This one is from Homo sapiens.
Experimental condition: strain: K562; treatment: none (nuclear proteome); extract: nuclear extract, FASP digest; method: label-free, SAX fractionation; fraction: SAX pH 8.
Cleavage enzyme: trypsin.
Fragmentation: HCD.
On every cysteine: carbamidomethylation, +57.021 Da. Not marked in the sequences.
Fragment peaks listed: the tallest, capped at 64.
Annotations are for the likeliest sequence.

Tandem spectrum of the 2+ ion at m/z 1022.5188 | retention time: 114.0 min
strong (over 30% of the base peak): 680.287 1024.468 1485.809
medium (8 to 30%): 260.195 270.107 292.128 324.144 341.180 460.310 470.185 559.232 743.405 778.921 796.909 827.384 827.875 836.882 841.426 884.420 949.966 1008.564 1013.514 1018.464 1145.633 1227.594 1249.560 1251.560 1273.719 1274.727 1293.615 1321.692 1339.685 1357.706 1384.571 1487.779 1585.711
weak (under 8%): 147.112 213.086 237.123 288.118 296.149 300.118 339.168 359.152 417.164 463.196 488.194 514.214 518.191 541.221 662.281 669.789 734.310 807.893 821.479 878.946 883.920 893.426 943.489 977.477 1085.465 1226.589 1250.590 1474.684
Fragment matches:
147.112	y1
260.195	y2
460.310	y4
1008.564	y10
1145.633	y11
1273.719	y12
1485.809	y14
743.405	y14^2
778.921	y15^2
878.946	y17^2
943.489	y18^2
288.118	b3
359.152	b4
488.194	b5
559.232	b6
1251.560	b13
669.789	b14^2
270.107	b3-18
470.185	b5-18
541.221	b6-18
1018.464	b10-18
734.310	b15-18^2
827.384	b17-18^2
827.875	b17-17^2
883.920	b18-18^2
884.420	b18-17^2
1013.514	precursor-18^2
213.086	internal PD
341.180	internal PDK
Possible sequences:
1. ASEAEAPDKHGSASFVSLLK | confident, 99%
PTMs: none | Elemental formula: C89H142N24O31 | Theoretical neutral mass: 2043.0273 Da | Mass error: -2.1 ppm | Protein: CDKN2A-interacting protein (CDKN2AIP, Q9NXV6) | Protein's organism: Homo sapiens | Precursor neutral mass: 2043.023 Da | Order not shown by the fragments: A1-S2, P7-D8, G11-A13, F15-V16, S17-L18